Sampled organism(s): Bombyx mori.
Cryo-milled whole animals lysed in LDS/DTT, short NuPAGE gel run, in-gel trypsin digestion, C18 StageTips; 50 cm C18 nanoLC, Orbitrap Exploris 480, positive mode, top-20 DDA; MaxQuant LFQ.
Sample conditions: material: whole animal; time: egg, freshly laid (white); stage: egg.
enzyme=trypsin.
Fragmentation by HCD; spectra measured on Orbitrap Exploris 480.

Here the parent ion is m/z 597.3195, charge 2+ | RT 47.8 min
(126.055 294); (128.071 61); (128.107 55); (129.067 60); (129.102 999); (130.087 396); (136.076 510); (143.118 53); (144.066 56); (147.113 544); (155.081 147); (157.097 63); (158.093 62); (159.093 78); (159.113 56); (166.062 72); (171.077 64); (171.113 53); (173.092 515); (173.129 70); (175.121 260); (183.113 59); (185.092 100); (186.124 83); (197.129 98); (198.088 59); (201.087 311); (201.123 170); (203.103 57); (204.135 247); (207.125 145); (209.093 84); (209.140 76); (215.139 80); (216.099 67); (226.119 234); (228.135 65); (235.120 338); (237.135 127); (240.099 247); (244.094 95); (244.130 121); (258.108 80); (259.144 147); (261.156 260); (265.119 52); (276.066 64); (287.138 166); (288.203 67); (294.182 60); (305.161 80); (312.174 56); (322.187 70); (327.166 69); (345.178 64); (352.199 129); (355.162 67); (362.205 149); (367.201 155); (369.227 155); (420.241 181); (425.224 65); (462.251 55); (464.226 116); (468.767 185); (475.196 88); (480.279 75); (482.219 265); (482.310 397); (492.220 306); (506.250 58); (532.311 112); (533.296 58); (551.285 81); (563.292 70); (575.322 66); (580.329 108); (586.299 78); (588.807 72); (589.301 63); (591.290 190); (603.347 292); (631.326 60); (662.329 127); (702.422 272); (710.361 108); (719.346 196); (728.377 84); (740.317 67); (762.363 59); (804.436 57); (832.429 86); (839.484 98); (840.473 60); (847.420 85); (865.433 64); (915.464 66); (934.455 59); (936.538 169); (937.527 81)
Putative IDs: {"(ac)-TNPHVAGLTNK": 0.99}
Elemental formula: C51H84N16O17
Matched intensity: 43%
Cleavages seen: 10 of 10
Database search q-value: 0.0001
From protein: Eukaryotic translation initiation factor 2A (A0A8R2AJV1)
Protein's organism: Bombyx mori
Observed mass: 1192.624 Da
Ion assignments: 129.10 y(1)-H2O, 130.09 y(1)-NH3, 144.07 b(1), 147.11 y(1), 228.14 internal-VAG, 240.10 b(2)-H2O, 244.13 y(2)-NH3, 258.11 b(2), 261.16 y(2), 287.14 b(5)-H2O 2+, 327.17 a(3), 345.18 y(3)-NH3, 355.16 b(3), 362.21 y(3), 420.24 y(8) 2+, 464.23 a(4), 468.77 y(9) 2+, 475.20 b(4)-NH3, 492.22 b(4), 532.31 y(5), 563.29 a(5), 588.81 precursor-NH3 2+, 591.29 b(5), 603.35 y(6), 662.33 b(6), 702.42 y(7), 719.35 b(7), 804.44 a(8), 832.43 b(8), 839.48 y(8), 915.46 b(9)-H2O, 936.54 y(9)